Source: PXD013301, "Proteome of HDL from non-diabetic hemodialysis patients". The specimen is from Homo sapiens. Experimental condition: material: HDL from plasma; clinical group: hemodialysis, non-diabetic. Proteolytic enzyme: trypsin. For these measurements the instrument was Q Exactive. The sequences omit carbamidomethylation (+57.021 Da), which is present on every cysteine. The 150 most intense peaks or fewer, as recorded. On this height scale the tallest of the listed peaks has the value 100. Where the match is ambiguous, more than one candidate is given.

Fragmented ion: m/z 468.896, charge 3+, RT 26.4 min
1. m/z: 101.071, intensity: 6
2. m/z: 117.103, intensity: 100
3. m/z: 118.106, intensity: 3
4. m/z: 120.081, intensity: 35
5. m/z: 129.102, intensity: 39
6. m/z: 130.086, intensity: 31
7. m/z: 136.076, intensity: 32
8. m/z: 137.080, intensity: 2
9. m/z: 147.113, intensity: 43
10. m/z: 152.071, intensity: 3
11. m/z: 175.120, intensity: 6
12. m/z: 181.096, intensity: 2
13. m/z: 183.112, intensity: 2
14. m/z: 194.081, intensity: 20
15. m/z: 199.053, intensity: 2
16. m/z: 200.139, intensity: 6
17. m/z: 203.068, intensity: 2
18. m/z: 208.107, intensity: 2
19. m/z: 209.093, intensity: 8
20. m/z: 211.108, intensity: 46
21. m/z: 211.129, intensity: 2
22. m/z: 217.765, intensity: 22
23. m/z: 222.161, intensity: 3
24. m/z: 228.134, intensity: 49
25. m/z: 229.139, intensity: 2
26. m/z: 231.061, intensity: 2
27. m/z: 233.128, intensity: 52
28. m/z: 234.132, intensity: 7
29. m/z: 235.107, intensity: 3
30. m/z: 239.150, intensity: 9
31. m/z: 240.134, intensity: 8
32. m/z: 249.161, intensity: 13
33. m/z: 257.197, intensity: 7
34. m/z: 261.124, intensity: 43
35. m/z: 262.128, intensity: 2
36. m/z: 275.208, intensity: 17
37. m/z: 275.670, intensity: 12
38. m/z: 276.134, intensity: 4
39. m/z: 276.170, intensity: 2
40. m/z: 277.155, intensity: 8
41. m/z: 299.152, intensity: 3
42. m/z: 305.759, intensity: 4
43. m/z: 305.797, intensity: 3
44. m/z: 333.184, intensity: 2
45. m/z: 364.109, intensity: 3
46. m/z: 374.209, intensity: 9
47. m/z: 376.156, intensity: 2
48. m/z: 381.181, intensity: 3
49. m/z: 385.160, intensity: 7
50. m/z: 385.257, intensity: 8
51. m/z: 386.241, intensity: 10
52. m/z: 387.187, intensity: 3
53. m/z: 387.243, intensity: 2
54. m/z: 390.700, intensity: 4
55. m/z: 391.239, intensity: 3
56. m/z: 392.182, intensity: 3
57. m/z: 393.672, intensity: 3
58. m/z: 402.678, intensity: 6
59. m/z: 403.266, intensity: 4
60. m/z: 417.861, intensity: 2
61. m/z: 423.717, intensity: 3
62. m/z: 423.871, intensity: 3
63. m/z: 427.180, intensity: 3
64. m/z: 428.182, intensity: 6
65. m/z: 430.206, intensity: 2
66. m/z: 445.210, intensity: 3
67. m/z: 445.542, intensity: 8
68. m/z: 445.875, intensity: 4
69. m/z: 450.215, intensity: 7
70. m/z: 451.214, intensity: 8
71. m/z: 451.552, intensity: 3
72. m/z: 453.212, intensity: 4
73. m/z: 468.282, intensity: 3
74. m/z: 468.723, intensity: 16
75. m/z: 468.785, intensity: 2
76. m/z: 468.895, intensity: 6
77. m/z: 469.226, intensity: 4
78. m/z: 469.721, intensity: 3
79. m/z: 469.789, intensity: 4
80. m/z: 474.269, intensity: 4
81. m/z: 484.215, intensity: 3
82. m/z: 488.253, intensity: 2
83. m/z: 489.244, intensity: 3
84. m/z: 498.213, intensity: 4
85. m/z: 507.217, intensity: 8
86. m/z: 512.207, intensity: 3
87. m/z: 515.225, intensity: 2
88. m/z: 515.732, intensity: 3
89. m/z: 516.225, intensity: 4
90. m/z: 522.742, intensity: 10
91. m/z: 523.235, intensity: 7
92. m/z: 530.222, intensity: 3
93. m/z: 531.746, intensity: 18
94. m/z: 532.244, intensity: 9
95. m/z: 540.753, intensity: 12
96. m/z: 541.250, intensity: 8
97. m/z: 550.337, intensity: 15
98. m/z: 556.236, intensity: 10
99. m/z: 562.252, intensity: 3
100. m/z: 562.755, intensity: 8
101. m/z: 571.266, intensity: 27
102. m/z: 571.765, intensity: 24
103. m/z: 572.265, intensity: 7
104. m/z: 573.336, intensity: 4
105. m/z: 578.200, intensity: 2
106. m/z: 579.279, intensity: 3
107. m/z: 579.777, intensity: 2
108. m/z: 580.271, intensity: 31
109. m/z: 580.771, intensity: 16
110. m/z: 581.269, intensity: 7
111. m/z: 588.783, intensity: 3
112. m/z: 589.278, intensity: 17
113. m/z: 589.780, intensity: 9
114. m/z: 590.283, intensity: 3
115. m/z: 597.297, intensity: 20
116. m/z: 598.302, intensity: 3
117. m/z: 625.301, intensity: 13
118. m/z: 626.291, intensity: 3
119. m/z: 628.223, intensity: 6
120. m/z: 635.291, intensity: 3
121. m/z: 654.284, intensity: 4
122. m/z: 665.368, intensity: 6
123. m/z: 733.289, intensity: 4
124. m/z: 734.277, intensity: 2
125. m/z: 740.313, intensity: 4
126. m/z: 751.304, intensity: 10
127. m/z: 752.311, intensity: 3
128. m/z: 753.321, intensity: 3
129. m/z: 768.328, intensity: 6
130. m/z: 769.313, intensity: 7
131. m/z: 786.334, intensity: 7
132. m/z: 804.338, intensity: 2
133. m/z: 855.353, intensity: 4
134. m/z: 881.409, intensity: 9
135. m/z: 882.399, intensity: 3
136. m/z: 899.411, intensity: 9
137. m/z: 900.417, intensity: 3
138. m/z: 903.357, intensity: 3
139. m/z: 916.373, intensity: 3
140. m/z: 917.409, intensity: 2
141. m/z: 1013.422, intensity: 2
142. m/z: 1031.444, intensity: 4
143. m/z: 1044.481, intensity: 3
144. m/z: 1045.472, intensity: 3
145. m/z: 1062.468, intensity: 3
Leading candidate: VQPYLDDFQKK + an aluminium ion in place of three protons (+23.958 Da) (site open)
Est. probability: 0.90
From protein: Apolipoprotein A-I (APOA1, P02647)
Organism: Homo sapiens
Neutral mass: 1403.666 Da
Interpreted peaks:
147.11	y1
275.21	y2
403.27	y3
550.34	y4
275.67	y4++
665.37	y5
333.18	y5++
804.34	y6
402.68	y6++
540.75	y8++
589.28	y9++
228.13	b2
488.25	b4
740.31	b6
855.35	b7
129.10	y1-H2O
130.09	y1-NH3
257.20	y2-H2O
385.26	y3-H2O
386.24	y3-NH3
786.33	y6-H2O
393.67	y6-H2O++
899.41	y7-H2O
450.22	y7-H2O++
1062.47	y8-H2O
531.75	y8-H2O++
580.27	y9-H2O++
211.11	b2-NH3
200.14	a2
468.90	p+++
374.21	internal-PYL
628.22	internal-PYLD(al)D
101.07	immonium Q
120.08	immonium F
136.08	immonium Y
137.08	immonium Y isotope
229.14	b2 isotope
276.17	y4++ isotope
387.24	y3-NH3 isotope
469.23	p+++ isotope
532.24	y8-H2O++ isotope
541.25	y8++ isotope
580.77	y9-H2O++ isotope
581.27	y9-H2O++ 2nd isotope
589.78	y9++ isotope
590.28	y9++ 2nd isotope
900.42	y7-H2O isotope